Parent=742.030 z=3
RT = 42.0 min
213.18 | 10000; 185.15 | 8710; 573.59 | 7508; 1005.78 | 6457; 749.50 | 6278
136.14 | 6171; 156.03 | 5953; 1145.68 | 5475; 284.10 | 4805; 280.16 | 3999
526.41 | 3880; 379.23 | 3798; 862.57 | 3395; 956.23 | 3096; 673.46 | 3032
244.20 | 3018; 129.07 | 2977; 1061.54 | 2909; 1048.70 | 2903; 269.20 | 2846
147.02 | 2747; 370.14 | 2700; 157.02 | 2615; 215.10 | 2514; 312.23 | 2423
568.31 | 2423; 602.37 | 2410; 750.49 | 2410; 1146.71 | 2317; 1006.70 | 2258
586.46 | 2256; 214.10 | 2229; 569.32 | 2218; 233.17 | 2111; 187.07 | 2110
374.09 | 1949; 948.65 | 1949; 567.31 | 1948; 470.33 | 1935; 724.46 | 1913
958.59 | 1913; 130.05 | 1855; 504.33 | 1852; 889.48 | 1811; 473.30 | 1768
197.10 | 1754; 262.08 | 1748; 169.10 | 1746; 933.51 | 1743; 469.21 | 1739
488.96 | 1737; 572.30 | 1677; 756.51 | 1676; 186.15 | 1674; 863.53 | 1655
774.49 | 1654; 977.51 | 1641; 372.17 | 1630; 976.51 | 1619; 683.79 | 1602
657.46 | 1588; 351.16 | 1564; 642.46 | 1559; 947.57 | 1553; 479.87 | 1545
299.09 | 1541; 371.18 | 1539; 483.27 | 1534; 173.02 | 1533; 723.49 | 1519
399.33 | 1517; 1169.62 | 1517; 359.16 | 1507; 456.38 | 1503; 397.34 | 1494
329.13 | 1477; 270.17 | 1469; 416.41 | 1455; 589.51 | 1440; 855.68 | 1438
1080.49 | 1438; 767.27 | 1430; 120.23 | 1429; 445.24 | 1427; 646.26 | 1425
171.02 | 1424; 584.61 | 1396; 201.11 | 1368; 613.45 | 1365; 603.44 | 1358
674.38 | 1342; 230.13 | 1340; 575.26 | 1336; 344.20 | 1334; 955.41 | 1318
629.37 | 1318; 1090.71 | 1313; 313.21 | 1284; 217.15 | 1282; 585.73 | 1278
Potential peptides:
1) AAHVFFTDSCPDALFNELVK | 0.99
Mods: none
Calculated mass: 2223.0670 Da
Source protein: Syntaxin-binding protein 1 (Stxbp1, O08599)
Location: 101-120
Taxon: Mus musculus
Observed mass: 2223.068 Da
Order not shown by the fragments: A1-H3, N16-K20
Assigned peaks: 573.59 (y10^2); 749.50 (y6); 1145.68 (y10); 280.16 (b3); 526.41 (b5); 379.23 (b4); 862.57 (y7); 673.46 (b6); 1061.54 (b10-18); 1048.70 (y9); 602.37 (y5); 750.49 (y6 M+1); 1146.71 (y10 M+1); 470.33 (y4-18); 889.48 (b8); 933.51 (y8 or b17^2); 488.96 (b9^2); 863.53 (y7 M+1); 774.49 (b7); 976.51 (b9); 120.23 (imm. F); 445.24 (b8^2); 646.26 (b12^2); 674.38 (b6 M+1)

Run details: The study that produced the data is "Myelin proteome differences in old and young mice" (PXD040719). Organism: Mus musculus. Experimental condition: strain: C57BL/6J; material: sciatic nerve myelin fraction (pooled nerves); extract: myelin isolated by sucrose gradient ultracentrifugation. Proteolytic enzyme: trypsin. The peptide ions were fragmented by HCD; the mass spectrometer was Orbitrap Fusion Lumos. Fragment masses are of low resolution, good to about 0.5 m/z.